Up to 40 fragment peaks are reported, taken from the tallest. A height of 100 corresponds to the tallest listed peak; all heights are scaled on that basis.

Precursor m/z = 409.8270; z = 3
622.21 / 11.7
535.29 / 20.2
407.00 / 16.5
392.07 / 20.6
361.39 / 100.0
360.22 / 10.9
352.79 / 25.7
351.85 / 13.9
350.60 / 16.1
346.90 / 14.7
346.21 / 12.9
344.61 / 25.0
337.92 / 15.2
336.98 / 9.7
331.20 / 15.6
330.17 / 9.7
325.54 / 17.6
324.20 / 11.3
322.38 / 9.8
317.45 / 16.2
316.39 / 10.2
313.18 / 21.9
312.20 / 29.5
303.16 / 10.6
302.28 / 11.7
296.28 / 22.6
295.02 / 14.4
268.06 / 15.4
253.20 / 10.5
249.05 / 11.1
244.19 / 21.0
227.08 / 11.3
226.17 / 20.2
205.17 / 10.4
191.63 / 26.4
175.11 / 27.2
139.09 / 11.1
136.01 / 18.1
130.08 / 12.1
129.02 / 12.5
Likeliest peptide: SRS[+79.9663]PSGS[+79.9663]PHR
Confidence: likely
Other possibilities: SRSPS[+79.9663]GS[+79.9663]PHR (unlikely)
Taxon: Mus musculus; Observed mass: 1226.459 Da
What each peak is (first sequence):
m/z 175.11: y1
m/z 226.17: b2-H2O
m/z 244.19: b2
m/z 312.20: y2

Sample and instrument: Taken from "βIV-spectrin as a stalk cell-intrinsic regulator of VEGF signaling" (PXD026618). The specimen is from Mus musculus. Sample details: material: endothelial cells; extract: phosphopeptide enrichment, TiO2. The instrument in this experiment was Orbitrap Fusion Lumos. Fragment m/z values are accurate only to about 0.5.